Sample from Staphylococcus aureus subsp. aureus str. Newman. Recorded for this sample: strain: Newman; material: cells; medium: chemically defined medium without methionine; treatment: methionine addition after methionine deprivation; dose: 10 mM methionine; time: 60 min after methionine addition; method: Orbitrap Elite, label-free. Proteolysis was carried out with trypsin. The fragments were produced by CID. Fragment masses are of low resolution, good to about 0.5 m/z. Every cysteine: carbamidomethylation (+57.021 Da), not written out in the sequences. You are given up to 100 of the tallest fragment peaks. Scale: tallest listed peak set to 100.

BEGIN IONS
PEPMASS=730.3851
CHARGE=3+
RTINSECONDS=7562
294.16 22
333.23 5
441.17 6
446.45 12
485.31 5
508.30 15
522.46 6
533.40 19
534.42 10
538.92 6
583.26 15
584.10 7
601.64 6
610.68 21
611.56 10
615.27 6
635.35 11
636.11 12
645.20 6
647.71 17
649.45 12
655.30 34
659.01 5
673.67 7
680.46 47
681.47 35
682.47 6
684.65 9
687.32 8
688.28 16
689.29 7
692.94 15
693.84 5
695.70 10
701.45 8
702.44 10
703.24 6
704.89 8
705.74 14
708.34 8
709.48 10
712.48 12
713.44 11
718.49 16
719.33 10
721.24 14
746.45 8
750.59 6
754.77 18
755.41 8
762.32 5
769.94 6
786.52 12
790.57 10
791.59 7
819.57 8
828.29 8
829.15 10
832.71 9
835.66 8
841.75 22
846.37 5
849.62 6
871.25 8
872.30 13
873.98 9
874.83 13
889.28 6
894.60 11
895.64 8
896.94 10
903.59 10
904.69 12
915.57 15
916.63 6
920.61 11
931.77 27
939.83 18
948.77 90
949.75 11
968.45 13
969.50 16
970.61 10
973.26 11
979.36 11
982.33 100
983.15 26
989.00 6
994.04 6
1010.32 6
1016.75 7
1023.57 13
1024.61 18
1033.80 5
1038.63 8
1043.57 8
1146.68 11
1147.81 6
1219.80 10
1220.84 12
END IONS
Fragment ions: y2 = 294.16; y4 = 508.30; y8^2 = 522.46; y14^3 = 583.26; y10^2 = 635.35; y16^3 = 655.30; y11^2 or y17^3 = 692.94; b12^2 = 702.44; y6 = 786.52; b14^2 = 841.75; y14^2 = 873.98; y7 = 915.57; y7+i = 916.63; b8 = 920.61; y15^2 = 931.77; b16^2 = 948.77; y16^2 = 982.33; y17^2 = 1038.63; y8 = 1043.57; b10 = 1146.68; b10+i = 1147.81
Likeliest peptide: LLTDAYKDLLKEYDVDFK (confidence 99%)
Mods: none
Chemical formula: C102H157N21O32
Monoisotopic mass: 2188.1304 Da
Error: +1.4 ppm
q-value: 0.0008
Protein: Foldase protein PrsA (prsA, A6QI23)
Residues: 271-288
Neutral mass: 2188.133 Da